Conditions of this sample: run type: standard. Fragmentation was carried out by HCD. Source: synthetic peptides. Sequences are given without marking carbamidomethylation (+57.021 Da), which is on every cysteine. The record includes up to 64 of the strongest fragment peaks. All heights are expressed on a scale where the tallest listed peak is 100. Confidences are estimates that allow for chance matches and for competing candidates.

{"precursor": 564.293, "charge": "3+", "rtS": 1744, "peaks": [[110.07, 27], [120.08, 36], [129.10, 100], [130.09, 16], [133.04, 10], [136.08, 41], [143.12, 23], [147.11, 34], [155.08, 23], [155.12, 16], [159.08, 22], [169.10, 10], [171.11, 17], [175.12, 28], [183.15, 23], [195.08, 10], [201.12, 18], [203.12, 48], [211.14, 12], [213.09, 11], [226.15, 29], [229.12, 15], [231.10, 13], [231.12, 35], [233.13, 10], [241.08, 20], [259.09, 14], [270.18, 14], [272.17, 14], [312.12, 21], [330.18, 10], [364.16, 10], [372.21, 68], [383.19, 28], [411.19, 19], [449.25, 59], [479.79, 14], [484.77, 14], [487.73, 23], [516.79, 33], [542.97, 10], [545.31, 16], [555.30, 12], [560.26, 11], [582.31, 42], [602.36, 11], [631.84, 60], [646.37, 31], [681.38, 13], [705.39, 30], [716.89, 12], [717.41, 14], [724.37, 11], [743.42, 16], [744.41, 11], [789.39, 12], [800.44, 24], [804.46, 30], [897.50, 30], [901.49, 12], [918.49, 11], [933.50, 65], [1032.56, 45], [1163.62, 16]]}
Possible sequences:
* EEAVVMVEVNQSTKK (confidence 0.99)
PTMs: none | Formula: C71H123N19O26S | Calculated mass: 1689.8607 Da | Matched intensity: 39% | Cleavages seen: 9 of 14
Labelled peaks: 129.10 -> y1-H2O, 130.09 -> y1-NH3, 147.11 -> y1, 231.10 -> a2, 241.08 -> b2-H2O, 259.09 -> b2, 270.18 -> internal AVV, 312.12 -> b3-H2O, 330.18 -> internal VVM, 411.19 -> b4-H2O, 516.79 -> y9^2+, 582.31 -> y10^2+, 631.84 -> y11^2+, 681.38 -> y12^2+, 705.39 -> y6, 804.46 -> y7, 933.50 -> y8, 1032.56 -> y9, 1163.62 -> y10